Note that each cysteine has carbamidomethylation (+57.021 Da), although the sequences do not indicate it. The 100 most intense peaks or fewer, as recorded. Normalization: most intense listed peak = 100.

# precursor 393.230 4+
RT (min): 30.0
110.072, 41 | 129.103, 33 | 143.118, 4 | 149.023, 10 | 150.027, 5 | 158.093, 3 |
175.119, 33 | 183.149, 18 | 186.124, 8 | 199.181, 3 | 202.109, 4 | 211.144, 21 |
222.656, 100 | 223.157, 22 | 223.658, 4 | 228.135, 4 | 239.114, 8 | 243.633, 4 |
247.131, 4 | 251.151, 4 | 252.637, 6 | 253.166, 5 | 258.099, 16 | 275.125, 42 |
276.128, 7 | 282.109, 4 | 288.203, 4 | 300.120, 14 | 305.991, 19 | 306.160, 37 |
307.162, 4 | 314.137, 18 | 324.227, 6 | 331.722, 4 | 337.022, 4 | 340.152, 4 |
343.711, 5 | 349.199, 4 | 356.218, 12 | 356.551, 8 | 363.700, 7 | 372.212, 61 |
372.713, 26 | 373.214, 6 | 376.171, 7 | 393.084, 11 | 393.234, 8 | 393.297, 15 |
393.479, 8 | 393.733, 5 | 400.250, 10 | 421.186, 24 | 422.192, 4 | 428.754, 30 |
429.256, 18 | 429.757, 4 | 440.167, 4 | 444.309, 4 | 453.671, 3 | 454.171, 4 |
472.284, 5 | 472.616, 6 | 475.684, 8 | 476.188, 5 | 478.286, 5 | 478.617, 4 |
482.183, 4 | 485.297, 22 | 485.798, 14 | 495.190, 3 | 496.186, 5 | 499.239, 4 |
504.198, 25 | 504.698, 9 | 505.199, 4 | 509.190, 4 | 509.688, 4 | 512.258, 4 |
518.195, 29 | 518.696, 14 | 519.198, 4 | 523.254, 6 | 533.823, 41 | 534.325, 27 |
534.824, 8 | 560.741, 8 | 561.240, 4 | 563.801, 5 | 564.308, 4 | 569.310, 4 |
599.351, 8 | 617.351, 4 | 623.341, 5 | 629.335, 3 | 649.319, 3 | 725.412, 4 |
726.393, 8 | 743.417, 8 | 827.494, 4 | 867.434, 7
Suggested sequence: HHTKPLLPSDLRR
Est. probability: 99%
Other candidates: none
PTMs: none | Formula: C69H116N24O18 | Order not fixed by the main ion series: P8-D10, L11-R12
Labelled peaks: 110.07 immonium H; 158.09 y1-NH3; 175.12 y1; 183.15 int PL-CO; 211.14 int PL; 222.66 y3²⁺; 223.16 y3²⁺+i; 223.66 y3²⁺+2i; 239.11 int HT; 243.63 b4-H2O²⁺; 247.13 a2; 252.64 b4²⁺; 275.13 b2; 276.13 b2+i; 282.11 int PSD-H2O; 300.12 int PSD; 324.23 int PLL; 356.22 y9³⁺; 356.55 y9³⁺+i; 363.70 y6-NH3²⁺; 372.21 y6²⁺; 372.71 y6²⁺+i; 373.21 y6²⁺+2i; 376.17 b3; 393.23 parent⁴⁺; 428.75 y7²⁺; 429.26 y7²⁺+i; 429.76 y7²⁺+2i; 444.31 y3; 478.29 y12³⁺; 478.62 y12³⁺+i; 485.30 y8²⁺; 485.80 y8²⁺+i; 533.82 y9²⁺; 534.33 y9²⁺+i; 534.82 y9²⁺+2i; 563.80 b10²⁺; 564.31 b10²⁺+i; 623.34 int PLLPSD; 629.34 y5-NH3; 725.41 y6-H2O; 726.39 y6-NH3; 743.42 y6; 827.49 b7

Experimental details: The sample was sourced from Homo sapiens. The technique used to fragment the peptides was HCD.